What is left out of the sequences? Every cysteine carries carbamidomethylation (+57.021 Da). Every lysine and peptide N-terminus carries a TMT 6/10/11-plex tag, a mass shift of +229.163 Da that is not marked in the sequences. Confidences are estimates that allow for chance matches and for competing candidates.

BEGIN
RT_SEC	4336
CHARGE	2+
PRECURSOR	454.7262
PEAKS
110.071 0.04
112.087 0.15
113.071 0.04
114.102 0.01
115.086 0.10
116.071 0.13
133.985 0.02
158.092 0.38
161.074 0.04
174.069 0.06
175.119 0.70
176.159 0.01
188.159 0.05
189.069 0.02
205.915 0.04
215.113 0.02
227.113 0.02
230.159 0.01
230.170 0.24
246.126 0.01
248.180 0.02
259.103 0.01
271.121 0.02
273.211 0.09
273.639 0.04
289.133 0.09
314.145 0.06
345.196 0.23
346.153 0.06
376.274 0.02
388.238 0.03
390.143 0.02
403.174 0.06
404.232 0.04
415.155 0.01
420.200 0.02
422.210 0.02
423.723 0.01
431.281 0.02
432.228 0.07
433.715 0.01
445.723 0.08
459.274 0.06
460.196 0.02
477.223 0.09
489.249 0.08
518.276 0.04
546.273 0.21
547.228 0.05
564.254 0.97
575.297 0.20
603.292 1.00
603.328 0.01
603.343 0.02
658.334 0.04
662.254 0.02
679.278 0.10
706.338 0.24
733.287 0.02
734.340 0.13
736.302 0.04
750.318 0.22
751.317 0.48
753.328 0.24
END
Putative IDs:
1) DSGGGMR 99%
PTMs: only the fixed ones; Molecular formula: C32[13C]4H62N11[15N]O13S; Theoretical neutral mass: 907.4385 Da; Error: -0.7 ppm; Explained intensity: 65%; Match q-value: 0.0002; Source protein: Ion transport domain-containing protein (CHLRE_02g112200v5, A0A2K3E314); Location: 1808-1814; Precursor neutral mass: 907.438 Da
Peak assignments: 603.292: b5, 564.254: y6, 175.119: y1, 158.092: y1-NH3, 230.170: intact tag, 345.196: b1, 546.273: b4, 575.297: a5, 112.087: imm R-NH3, 477.223: y5, 289.133: y2-NH3, 445.723: parent-H2O^2+, 489.249: b3, 432.228: b2, 346.153: y3-NH3, 403.174: y4-NH3, 547.228: y6-NH3, 161.074: int(GM-CO), 404.232: a2, 518.276: a4, 460.196: y5-NH3, 420.200: y4, 189.069: int(GM), 259.103: int(SGGG)

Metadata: Species of origin: Chlamydomonas reinhardtii. Flagella proteins separated by SDS-PAGE, in-gel trypsin digestion, TMT 6-plex labelling, high-pH reversed-phase fractionation (8 fractions) or Fe-NTA phosphopeptide enrichment; nanoLC C18 on Q Exactive Plus or Orbitrap Fusion. Enzyme: trypsin. Fragment ions were generated by HCD.